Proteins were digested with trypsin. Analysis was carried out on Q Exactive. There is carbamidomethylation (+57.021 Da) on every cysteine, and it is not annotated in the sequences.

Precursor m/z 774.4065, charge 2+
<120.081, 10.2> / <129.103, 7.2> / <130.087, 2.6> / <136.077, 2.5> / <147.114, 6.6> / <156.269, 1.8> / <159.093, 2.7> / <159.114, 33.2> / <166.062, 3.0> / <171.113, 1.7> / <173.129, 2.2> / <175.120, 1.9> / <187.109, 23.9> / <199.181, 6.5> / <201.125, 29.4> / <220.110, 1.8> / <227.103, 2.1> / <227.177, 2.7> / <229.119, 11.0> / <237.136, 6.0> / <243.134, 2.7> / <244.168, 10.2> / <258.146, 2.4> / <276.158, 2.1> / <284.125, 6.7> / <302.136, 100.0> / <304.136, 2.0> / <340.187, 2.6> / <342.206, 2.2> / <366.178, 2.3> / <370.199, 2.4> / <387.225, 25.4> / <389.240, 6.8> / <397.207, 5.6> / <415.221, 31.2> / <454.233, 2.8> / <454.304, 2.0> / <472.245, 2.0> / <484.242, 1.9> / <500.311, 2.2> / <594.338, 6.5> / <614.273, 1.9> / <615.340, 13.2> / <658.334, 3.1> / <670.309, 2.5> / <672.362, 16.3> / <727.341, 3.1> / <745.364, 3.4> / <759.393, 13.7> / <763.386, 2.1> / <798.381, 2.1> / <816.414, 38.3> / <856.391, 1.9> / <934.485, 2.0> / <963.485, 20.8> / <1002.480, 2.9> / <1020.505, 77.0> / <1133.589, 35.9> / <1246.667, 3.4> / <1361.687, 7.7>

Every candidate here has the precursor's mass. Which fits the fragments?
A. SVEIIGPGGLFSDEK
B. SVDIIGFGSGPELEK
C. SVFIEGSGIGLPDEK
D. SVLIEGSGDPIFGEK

Result: B, SVDIIGFGSGPELEK.

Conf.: 99%
Annotation: Imm-F at 120.081, y1-H2O at 129.103, y1-NH3 at 130.087, y1 at 147.114, a2 at 159.114, int. IG at 171.113, b2 at 187.109, int. II-CO at 199.181, int. DI-CO at 201.125, int. PE at 227.103, int. II at 227.177, int. DI at 229.119, int. EL at 243.134, y2-H2O at 258.146, y2 at 276.158, b3-H2O at 284.125, b3 at 302.136, int. PEL at 340.187, int. DII at 342.206, a4 at 387.225, y3 at 389.240, b4-H2O at 397.207, b4 at 415.221, y5 at 615.340, y6 at 672.362, y7 at 759.393, y8 at 816.414, y9 at 963.485, y10 at 1020.505, y11 at 1133.589, y12 at 1246.667